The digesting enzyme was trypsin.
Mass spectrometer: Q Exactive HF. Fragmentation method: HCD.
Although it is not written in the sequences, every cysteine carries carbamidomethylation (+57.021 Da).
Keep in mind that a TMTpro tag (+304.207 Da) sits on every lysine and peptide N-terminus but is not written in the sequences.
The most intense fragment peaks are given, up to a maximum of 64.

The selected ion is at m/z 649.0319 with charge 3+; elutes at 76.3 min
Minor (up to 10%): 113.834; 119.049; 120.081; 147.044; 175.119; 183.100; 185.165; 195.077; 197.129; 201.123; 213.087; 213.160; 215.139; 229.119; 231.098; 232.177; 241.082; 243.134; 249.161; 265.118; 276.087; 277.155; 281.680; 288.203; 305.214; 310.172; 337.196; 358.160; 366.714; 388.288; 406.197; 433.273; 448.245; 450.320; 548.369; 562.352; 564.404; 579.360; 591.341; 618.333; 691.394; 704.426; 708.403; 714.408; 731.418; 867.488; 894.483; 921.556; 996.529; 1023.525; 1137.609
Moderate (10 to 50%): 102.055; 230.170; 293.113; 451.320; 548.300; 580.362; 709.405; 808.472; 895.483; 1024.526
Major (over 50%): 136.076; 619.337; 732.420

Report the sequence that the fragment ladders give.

The precursor at m/z 649.0319, charge 3+, has a neutral mass of 1944.074 Da.

The y series is read from the C-terminus and starts from water plus a proton (19.018):
y1 451.320: +432.302 = K(+304.21)
y2 580.362: +129.042 = E
y3 709.405: +129.043 = E
y4 808.472: +99.067 = V
y5 921.556: +113.084 = L/I
Gap between the last y ion and the whole peptide (MH+): 1023.53 = unidentified residues

Starting from a proton (1.007), the b series reads from the N-terminus:
b1 433.273: +432.266 = Q with the terminal +304.21
b2 548.300: +115.027 = D
b3 619.337: +71.037 = A
b4 732.420: +113.083 = L/I
b5 895.483: +163.063 = Y
b6 1024.526: +129.043 = E
b7 1137.609: +113.083 = L/I

With a calculated mass of 1944.070 Da, QDAIYELVEEK is the matched peptide. These steps cannot tell L from I.

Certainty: near certain, 99%
Peak identities: 102.055: immonium E, 136.076: immonium Y, 185.165: int LV-CO, 201.123: int VE-CO, 213.160: int LV, 215.139: int EL-CO, 229.119: int VE, 243.134: int EL, 249.161: int IY-CO, 265.118: int YE-CO, 277.155: int IY, 281.680: y2-H2O^2+, 293.113: int YE, 305.214: intact tag, 358.160: int VEE, 406.197: int IYE, 433.273: b1, 451.320: y1, 548.300: b2, 562.352: y2-H2O, 580.362: y2, 591.341: a3, 619.337: b3, 691.394: y3-H2O, 704.426: a4, 709.405: y3, 714.408: b4-H2O, 732.420: b4, 808.472: y4, 867.488: a5, 895.483: b5, 921.556: y5, 996.529: a6, 1024.526: b6, 1137.609: b7